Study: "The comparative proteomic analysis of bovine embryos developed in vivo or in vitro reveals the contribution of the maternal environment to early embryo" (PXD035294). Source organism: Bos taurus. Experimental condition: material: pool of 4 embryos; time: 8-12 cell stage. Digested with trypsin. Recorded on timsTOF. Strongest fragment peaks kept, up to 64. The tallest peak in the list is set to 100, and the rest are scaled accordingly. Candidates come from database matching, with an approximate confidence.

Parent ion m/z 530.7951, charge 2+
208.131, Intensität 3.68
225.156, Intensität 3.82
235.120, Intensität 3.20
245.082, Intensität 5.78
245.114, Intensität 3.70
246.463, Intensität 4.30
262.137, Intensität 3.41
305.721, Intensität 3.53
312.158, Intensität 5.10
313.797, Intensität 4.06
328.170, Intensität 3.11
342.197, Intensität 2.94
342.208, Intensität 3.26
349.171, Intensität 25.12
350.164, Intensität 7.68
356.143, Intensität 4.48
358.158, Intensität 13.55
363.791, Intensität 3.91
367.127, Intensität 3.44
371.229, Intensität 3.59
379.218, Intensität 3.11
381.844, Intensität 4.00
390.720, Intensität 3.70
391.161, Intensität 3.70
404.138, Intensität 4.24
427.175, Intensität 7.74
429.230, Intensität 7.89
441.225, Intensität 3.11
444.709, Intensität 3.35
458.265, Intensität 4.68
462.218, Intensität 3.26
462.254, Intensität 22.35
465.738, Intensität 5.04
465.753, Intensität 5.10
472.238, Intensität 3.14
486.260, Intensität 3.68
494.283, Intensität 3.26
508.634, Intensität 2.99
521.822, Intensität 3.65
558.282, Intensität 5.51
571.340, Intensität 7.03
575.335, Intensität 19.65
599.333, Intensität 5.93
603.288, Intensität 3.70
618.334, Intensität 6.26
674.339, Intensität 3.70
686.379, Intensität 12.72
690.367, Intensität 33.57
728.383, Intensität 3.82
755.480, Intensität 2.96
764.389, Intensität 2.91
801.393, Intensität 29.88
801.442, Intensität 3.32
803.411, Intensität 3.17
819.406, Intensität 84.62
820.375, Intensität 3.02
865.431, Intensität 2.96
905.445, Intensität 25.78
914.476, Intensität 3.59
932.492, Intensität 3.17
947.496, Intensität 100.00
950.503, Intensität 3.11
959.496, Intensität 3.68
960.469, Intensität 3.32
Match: IKEDILSDK
Estimated confidence: 0.99
Formula: C46H81N11O17; Theoretical neutral mass: 1059.5812 Da; Precursor mass error: -5.2 ppm; Intensity explained: 65%; From protein: UDP-glucose ceramide glucosyltransferase-like 1 (UGGT2, A0AAA9RVW3); Neutral mass: 1059.576 Da; Order not fixed by the main ion series: none
Peaks accounted for: y2 262.14 | y3 349.17 | y4 462.25 | y5 575.34 | y6 690.37 | y7 819.41 | y8 947.50 | b3 371.23 | b4 486.26 | b5 599.33 | b8 914.48 | y2-NH3 245.11 | y7-H2O 801.39 | y8-NH3²⁺ 465.74 | b2-NH3 225.16 | b4-NH3²⁺ 235.12 | a5 571.34 | internal EDI 358.16 | internal DILS 429.23